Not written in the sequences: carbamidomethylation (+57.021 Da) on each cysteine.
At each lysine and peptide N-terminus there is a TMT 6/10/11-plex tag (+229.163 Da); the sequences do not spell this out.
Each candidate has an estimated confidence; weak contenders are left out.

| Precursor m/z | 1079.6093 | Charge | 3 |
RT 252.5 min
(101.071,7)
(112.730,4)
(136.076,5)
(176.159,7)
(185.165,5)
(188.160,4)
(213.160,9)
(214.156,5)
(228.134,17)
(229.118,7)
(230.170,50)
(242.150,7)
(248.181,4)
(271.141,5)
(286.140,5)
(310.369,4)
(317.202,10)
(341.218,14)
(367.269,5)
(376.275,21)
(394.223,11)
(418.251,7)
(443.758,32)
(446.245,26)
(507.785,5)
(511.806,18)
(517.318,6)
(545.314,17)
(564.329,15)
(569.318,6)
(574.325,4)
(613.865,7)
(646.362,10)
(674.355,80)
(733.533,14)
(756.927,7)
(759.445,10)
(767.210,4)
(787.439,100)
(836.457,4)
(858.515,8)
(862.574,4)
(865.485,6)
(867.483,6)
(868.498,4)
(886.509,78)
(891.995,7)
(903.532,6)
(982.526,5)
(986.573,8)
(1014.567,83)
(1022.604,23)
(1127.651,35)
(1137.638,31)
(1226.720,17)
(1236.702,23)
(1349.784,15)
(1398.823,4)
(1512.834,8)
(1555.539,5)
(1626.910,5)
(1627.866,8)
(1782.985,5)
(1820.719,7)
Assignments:
- 787.439: b5+
- 1014.567: b7+
- 674.355: b4+
- 886.509: b6+
- 230.170: intact tag
- 1127.651: b8+
- 1137.638: y5+
- 446.245: b2+
- 1022.604: y4+
- 1236.702: y6+
- 376.275: y1+
- 511.806: y4++
- 545.314: b3+
- 1226.720: b9+
- 228.134: internal VQ
- 1349.784: y7+
- 733.533: y2+
- 341.218: internal LVQ
- 317.202: b1+
- 759.445: a5+
- 646.362: a4+
- 213.160: internal LV
- 986.573: a7+
- 858.515: a6+
- 242.150: internal QI
- 756.927: y8++
- 229.118: internal EV
- 101.071: imm. Q
- 891.995: y11++
- 418.251: a2+
- 569.318: y5++
- 517.318: a3+
- 214.156: internal QI-CO
- 286.140: internal IDG
- 185.165: internal LV-CO
- 1782.985: y11+
- 367.269: y2++
- 136.076: imm. Y
- 271.141: internal GVN
- 868.498: b6-H2O+
- 862.574: y3+
Peptide: SEVELVQIVIDGVNYLVDCEKK, 99%
Chemical formula: C136[13C]12H245N30[15N]3O44S
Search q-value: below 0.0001
Organism: Mus musculus
Residues the ladder does not order: I10-D11, G12-N14

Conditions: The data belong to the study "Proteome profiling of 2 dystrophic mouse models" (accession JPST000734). The material is from Mus musculus. Sample conditions: strain: C57BL/6 background; material: tibialis anterior muscle; health: mixed: healthy and Duchenne muscular dystrophy models; time: 16 weeks of age; multiplexed genotypes: wild type, mdx, mdx52 (3 mice each). Enzyme used for proteolysis: trypsin. Instrument: Q Exactive; fragmentation: HCD.